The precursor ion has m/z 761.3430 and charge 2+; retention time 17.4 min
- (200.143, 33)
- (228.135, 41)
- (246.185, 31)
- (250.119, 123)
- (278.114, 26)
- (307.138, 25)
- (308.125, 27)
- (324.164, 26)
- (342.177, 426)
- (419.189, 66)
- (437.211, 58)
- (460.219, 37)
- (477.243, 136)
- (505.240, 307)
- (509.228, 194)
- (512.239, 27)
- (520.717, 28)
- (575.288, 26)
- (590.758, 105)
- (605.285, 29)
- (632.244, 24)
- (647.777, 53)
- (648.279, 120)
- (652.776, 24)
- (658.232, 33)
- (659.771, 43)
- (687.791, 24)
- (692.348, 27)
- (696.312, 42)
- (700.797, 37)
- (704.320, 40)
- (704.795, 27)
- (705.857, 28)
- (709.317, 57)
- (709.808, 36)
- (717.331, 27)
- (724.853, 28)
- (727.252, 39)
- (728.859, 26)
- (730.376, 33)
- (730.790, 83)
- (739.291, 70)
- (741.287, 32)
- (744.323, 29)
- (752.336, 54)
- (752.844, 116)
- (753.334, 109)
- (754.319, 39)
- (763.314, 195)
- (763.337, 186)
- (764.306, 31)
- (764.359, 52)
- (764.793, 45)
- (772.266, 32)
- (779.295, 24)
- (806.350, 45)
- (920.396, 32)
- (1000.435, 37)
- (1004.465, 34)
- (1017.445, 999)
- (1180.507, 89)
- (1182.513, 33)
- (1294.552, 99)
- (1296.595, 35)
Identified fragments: 246.185: y2 +VK, 806.350: y7, 920.396: y8 +N, 1017.445: y9 +P, 509.228: y9^2+, 1180.507: y10 +Y, 590.758: y10^2+, 1294.552: y11 +N, 647.777: y11^2+, 704.320: y12^2+ +I, 228.135: b2 +NI, 342.177: b3 +N, 505.240: b4 +Y, 324.164: b3-18, 477.243: a4, 752.336: precursor-18^2+, 250.119: int. NY-28, 278.114: int. NY, 658.232: int. PNDSED
What it could be: {"NINYPNDSEDNVK": "99%"}
PTMs: none; Theoretical neutral mass: 1520.6743 Da; Error: -1.9 ppm; Intensity explained: 57%; Order not shown by the fragments: D7-N11, V12-K13

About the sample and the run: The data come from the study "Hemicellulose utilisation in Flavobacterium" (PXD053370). The sample was taken from Flavobacterium sp. F52. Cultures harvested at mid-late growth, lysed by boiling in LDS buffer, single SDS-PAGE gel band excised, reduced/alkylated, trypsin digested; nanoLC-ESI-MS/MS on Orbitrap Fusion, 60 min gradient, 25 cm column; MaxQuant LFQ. Recorded for this sample: strain: DSM2064 (UW101); material: whole cells; medium: minimal A medium with xyloglucan. Proteins were proteolysed with trypsin. Spectrometer: Orbitrap Fusion.